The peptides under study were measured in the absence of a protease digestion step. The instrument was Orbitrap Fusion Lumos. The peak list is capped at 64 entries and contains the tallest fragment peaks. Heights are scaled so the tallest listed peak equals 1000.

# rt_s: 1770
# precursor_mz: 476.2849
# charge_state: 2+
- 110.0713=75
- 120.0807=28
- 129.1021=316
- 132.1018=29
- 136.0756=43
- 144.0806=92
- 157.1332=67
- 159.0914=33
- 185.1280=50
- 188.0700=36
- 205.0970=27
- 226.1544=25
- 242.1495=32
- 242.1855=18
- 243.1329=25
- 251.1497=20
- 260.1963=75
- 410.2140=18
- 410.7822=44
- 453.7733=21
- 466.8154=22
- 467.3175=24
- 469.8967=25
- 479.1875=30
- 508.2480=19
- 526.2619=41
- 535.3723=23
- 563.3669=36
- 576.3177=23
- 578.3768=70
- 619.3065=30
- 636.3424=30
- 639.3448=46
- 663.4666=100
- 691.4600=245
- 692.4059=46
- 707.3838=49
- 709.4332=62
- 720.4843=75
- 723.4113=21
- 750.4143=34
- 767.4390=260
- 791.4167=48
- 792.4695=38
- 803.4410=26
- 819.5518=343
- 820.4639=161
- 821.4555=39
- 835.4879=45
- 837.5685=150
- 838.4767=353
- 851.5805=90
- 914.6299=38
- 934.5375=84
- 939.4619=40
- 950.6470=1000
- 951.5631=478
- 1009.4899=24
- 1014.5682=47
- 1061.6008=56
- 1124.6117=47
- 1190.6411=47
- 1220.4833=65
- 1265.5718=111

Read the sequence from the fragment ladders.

Taking the precursor at m/z 476.2849 with its charge of 2+, we get a neutral mass of 950.555 Da.

The y ladder begins at 19.018 (water plus a proton) and is read from the C-terminus:
y1 132.1018: +113.0840 = L/I
y 526.2619: +394.1601 = a gap, left open
y 639.3448: +113.0829 = L/I
y 767.4390: +128.0942 = K
y 838.4767: +71.0377 = A
MH+ minus the last y ion: 113.09 = L/I

The b series is read from the N-terminus and starts from a proton (1.007):
b2 185.1280: +184.1207 = a gap (could be A + L/I, in either order)
b 563.3669: +378.2389 = a gap, left open
b 692.4059: +129.0390 = E
b 820.4639: +128.0580 = Q
Gap between the last b ion and the whole peptide (MH+, less water): 113.09 = L/I

The complement of y 526.2619 lies 137.06 from b 563.3669: H

Match = LAKLHEQL, mass (calc.) = 950.555 Da. The steps do not tell L from I, so the letters chosen there are not shown by the ladders.

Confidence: secure
Labelled peaks:
951.5631  precursor
838.4767  y7
767.4390  y6
820.4639  b7
110.0713  immonium H
157.1332  a2
185.1280  b2
639.3448  y5
692.4059  b6
526.2619  y4
821.4555  y7-NH3
792.4695  a7
563.3669  b5
750.4143  y6-NH3
242.1495  y2-H2O
132.1018  y1
803.4410  b7-NH3
243.1329  y2-NH3
535.3723  a5
508.2480  y4-H2O